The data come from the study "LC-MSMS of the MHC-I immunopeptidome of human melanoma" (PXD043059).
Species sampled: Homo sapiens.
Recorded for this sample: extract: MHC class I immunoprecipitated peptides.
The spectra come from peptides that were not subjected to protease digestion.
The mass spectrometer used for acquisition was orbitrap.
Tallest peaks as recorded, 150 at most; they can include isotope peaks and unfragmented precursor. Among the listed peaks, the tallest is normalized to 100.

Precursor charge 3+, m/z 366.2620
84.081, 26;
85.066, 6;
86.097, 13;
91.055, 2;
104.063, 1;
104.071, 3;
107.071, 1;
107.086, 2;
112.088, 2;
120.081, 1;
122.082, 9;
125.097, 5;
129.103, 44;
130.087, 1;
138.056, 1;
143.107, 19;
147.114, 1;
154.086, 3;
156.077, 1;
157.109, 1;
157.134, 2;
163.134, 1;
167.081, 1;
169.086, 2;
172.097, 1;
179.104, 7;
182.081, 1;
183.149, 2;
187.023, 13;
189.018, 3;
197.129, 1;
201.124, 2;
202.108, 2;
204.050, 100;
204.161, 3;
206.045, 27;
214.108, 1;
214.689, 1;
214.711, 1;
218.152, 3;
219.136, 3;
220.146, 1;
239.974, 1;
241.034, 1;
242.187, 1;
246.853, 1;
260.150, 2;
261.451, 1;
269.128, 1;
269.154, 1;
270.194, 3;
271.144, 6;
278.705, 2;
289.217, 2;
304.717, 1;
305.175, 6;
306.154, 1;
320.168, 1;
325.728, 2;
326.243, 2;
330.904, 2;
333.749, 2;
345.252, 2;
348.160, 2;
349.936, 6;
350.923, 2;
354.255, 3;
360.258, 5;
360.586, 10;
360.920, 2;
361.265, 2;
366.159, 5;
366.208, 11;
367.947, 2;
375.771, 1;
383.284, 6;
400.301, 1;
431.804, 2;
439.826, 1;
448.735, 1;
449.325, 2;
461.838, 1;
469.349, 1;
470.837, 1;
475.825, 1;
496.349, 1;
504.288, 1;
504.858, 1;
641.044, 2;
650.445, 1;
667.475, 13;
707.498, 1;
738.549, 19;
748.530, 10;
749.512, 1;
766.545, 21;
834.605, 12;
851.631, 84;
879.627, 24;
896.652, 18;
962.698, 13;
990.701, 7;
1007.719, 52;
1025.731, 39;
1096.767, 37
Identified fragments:
m/z 218.152: y2+ +KA
m/z 470.837: y8++
m/z 270.194: b2+ +RL
m/z 383.284: b3+ +L
m/z 667.475: b5+ +RK
m/z 766.545: b6+ +V
m/z 879.627: b7+ +I
m/z 1007.719: b8+ +K
m/z 201.124: y2-NH3+
m/z 650.445: b5-NH3+
m/z 325.728: b5-NH3++
m/z 748.530: b6-H2O+
m/z 749.512: b6-NH3+
m/z 431.804: b7-NH3++
m/z 990.701: b8-NH3+
m/z 738.549: a6+
m/z 851.631: a7+
m/z 360.258: prec-H2O+++
m/z 360.586: prec-NH3+++
m/z 1096.767: prec+
m/z 469.349: KVIK internal
m/z 84.081: Imm-K-NH3
m/z 86.097: Imm-L/I
m/z 112.088: Imm-R-NH3
m/z 360.920: prec-NH3+++ isotope
Best candidate: RLLRKVIKA
Est. probability: 0.99
Other possibilities: none
PTMs: none
Molecular formula: C50H97N17O10
Precursor error: +3.4 ppm
Matched intensity: 44%
Cleavages seen: 7 of 8
Neutral mass: 1095.764 Da
Stretches of unproven order: R4-K5